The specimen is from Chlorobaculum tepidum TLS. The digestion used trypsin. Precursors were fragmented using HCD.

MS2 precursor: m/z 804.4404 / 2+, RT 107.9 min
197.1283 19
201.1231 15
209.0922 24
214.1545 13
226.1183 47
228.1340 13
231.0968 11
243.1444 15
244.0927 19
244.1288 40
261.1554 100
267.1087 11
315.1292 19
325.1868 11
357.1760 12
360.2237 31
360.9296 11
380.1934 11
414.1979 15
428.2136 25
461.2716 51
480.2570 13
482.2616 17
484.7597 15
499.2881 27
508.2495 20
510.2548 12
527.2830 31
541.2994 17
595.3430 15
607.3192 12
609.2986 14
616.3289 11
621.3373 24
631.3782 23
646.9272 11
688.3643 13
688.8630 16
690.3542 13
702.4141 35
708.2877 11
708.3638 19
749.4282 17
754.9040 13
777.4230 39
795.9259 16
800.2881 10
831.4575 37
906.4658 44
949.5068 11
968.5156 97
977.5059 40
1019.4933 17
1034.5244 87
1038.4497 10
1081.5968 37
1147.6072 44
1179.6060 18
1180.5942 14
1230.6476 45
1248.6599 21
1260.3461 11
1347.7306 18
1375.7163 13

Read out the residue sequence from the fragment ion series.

The precursor, m/z 804.4404 with charge state 2+, has neutral mass 1606.866 Da.

y series, reading in from the C-terminus, initial value water plus a proton (19.018):
y2 261.1554: +242.1376 = a gap that may be E + L/I, or K + N (this step gives no order)
y3 360.2237: +99.0683 = V
y4 461.2716: +101.0479 = T
y6 631.3782: +170.1066 = a gap that may be A + V, or G + L/I (this step gives no order)
y7 702.4141: +71.0359 = A
y8 831.4575: +129.0434 = E
y9 968.5156: +137.0581 = H
y10 1081.5968: +113.0812 = L/I
Going from the last y ion to the whole peptide (MH+): 526.28 = a gap, left open

Here is the b series, read from the N-terminus and starting from a proton (1.007):
b? 414.1979: +413.1906 = a gap, left open
b? 527.2830: +113.0851 = L/I
b? 777.4230: +250.1400 = a gap that may be H + L/I (this step gives no order)
b? 906.4658: +129.0428 = E
b? 977.5059: +71.0401 = A
b? 1034.5244: +57.0185 = G
b? 1147.6072: +113.0828 = L/I
b? 1248.6599: +101.0527 = T
b? 1347.7306: +99.0707 = V
Step from the final b ion to the whole peptide (MH+ - H2O): 242.13 = a gap that may be E + L/I, or K + N (this step gives no order)

Together the steps give [413.1906 Da]LLHEAGLTV[242.1376 Da], with each open stretch written as its mass. L stands for leucine or isoleucine, which have the same mass.

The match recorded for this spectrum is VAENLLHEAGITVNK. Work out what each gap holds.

VAEN accounts for the 413.1906 gap (calc. 413.191).
NK accounts for the 242.1376 gap (calc. 242.138).
Whole peptide: calculated 1606.868 Da, measured 1606.866.

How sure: almost certain
Peak annotations:
261.1554	y2
360.2237	y3
461.2716	y4
631.3782	y6
702.4141	y7
831.4575	y8
968.5156	y9
484.7597	y9²⁺
1081.5968	y10
541.2994	y10²⁺
754.9040	y14²⁺
414.1979	b4
527.2830	b5
777.4230	b7
906.4658	b8
977.5059	b9
1034.5244	b10
1147.6072	b11
1248.6599	b12
1347.7306	b13
243.1444	y2-H2O
244.1288	y2-NH3
510.2548	b5-NH3
480.2570	b9-H2O²⁺
1230.6476	b12-H2O
499.2881	a5
749.4282	a7
949.5068	a9
795.9259	precursor-NH3²⁺
201.1231	TV internal
228.1340	NL internal
244.0927	EN internal
267.1087	HE internal
315.1292	AEN internal
357.1760	ENL internal
380.1934	LHE internal
428.2136	AENL internal